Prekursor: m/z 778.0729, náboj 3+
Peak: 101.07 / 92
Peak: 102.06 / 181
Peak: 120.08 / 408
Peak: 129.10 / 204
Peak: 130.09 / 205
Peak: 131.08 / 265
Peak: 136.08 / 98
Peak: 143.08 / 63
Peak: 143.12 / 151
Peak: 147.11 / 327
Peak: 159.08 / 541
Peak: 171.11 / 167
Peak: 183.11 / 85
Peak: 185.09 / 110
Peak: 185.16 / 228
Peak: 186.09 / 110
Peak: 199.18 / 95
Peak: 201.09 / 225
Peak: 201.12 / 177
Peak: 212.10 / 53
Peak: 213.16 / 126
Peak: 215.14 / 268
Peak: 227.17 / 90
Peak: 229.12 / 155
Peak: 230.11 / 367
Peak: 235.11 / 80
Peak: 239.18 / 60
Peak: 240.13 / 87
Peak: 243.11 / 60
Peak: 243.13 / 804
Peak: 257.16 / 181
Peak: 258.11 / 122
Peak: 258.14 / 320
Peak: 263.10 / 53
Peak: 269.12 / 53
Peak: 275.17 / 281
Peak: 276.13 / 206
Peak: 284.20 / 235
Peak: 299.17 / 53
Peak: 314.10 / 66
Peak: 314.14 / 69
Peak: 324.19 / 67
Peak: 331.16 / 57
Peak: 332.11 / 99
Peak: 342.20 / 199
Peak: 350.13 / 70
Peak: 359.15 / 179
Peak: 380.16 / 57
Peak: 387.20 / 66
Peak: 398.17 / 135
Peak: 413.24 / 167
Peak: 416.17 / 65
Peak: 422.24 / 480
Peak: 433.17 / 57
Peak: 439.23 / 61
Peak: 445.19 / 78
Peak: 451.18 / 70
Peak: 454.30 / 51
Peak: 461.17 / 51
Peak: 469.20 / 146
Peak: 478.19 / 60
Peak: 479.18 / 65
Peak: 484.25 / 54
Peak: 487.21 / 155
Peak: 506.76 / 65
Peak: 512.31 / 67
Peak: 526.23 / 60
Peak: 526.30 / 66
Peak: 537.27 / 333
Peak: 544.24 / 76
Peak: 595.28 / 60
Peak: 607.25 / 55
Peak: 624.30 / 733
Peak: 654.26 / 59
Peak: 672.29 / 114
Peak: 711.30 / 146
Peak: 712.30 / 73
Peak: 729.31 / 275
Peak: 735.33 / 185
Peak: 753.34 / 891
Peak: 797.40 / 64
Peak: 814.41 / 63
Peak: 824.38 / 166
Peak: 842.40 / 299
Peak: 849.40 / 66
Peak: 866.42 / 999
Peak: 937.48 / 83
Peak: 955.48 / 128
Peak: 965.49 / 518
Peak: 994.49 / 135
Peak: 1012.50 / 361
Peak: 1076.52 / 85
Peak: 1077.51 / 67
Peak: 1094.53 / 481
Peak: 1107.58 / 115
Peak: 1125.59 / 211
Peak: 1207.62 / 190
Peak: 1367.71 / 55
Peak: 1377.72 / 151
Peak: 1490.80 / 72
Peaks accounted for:
ion	m/z
imm. Q	101.07
imm. E	102.06
imm. F	120.08
y1-H2O	129.10
y1-NH3	130.09
a2	131.08
internal AA	143.08
internal GI-CO	143.12
y1	147.11
b2	159.08
internal GI	171.11
internal VI-CO	185.16
internal GQ	186.09
internal II-CO	199.18
internal AE	201.09
internal EV-CO	201.12
b3-H2O	212.10
internal VI	213.16
internal LE-CO	215.14
internal II	227.17
internal EV	229.12
b3	230.11
internal DF-CO	235.11
internal GQG	243.11
internal LE	243.13
y2-H2O	257.16
internal AEG	258.11
y2-NH3	258.14
internal DF	263.10
y2	275.17
internal FQ	276.13
internal GII	284.20
internal QGI	299.17
internal ESD-H2O	314.10
internal GAGQ	314.14
internal LEV-H2O	324.19
a4	331.16
internal ESD	332.11
internal LEV	342.20
internal SDF	350.13
b4	359.15
b5-H2O	398.17
internal GLLE	413.24
b5	416.17
y3	422.24
internal IESD	445.19
b6-H2O	469.20
internal SDFQ	478.19
internal ESDF	479.18
b6	487.21
y4	537.27
b7	544.24
y5	624.30
b8	672.29
b9-H2O	711.30
b9	729.31
y6-H2O	735.33
y6	753.34
b10-H2O	824.38
b10	842.40
y7-NH3	849.40
y7	866.42
b11	955.48
y8	965.49
b12-H2O	994.49
b12	1012.50
y9-H2O	1076.52
y9-NH3	1077.51
y9	1094.53
b13-H2O	1107.58
b13	1125.59
y10	1207.62
b15	1367.71
y12	1377.72
y13	1490.80
ID: SAAEGAGQGIIGLLEVIESDFQK
Estimated probability: 99%
Modifications: none; Precursor mass error: +0.5 ppm; Bonds covered: 21 of 22; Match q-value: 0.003; Specificity: one end was not made by the enzyme; Order not fixed by the main ion series: S1-A2

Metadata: Organism of origin: Prorocentrum donghaiense. Conditions of this sample: material: cells (field phytoplankton); setting: coastal sea, dinoflagellate bloom area; extract: tryptic peptides, high-pH reversed-phase fraction. Digest: trypsin. Run on Q Exactive HF, fragmented with HCD.